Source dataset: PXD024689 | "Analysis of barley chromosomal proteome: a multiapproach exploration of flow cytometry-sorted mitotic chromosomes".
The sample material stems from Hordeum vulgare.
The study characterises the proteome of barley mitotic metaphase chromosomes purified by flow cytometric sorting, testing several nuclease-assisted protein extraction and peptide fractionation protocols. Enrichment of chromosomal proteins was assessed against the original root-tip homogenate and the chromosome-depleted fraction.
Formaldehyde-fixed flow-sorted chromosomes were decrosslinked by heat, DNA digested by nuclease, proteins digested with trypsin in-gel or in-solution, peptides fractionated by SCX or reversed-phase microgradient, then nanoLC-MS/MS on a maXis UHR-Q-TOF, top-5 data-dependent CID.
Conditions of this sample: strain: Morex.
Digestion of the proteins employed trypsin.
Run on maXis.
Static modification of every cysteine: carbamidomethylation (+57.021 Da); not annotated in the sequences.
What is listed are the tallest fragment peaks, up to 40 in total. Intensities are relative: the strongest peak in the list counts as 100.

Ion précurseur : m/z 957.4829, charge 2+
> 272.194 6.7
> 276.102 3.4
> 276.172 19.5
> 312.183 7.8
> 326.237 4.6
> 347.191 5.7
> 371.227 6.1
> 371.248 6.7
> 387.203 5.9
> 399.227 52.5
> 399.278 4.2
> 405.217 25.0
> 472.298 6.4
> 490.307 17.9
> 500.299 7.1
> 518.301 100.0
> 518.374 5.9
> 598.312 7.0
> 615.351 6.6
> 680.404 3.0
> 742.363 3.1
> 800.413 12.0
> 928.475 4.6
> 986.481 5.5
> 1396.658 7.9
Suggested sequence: FKELPPTDADWYYIR - 90%
Modified residues: none | Intensity explained: 61% | Bond coverage: 6 of 14 | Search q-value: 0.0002 | Neutral mass: 1912.951 Da | Stretches of unproven order: F1-K2, P6-D8, A9-D10, W11-R15
Ions assigned: b2 = 276.17 | b3-H2O = 387.20 | b3 = 405.22 | a4 = 490.31 | b4 = 518.30 | b5 = 615.35 | y5 = 800.41 | b8 = 928.48 | y7 = 986.48 | y11 = 1396.66